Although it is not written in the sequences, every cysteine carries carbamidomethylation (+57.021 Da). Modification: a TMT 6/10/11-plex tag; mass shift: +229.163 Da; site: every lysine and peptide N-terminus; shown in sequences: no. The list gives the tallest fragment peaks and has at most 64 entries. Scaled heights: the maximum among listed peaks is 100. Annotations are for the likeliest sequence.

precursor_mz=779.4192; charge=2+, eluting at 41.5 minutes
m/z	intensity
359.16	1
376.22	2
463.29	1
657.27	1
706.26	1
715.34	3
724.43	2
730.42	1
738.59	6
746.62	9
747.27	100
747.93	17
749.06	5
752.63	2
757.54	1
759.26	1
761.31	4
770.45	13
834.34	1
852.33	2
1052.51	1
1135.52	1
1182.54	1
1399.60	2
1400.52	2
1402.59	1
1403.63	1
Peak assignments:
* 376.22 = y1
* 463.29 = y2
* 770.45 = prec-H2O++
Best hit: EM[Oxidation]SIQNFSK - 90%
Modified residues: oxidation on M2
Precursor mass error: -2.3 ppm
Bond coverage: 2 of 8
Stretches of unproven order: E1-F7

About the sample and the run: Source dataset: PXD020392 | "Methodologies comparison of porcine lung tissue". Sample: Sus scrofa domesticus. Digested with trypsin. Data were collected with CID fragmentation on Orbitrap Fusion Lumos. Fragments were measured at unit resolution, so match them within 0.5 m/z.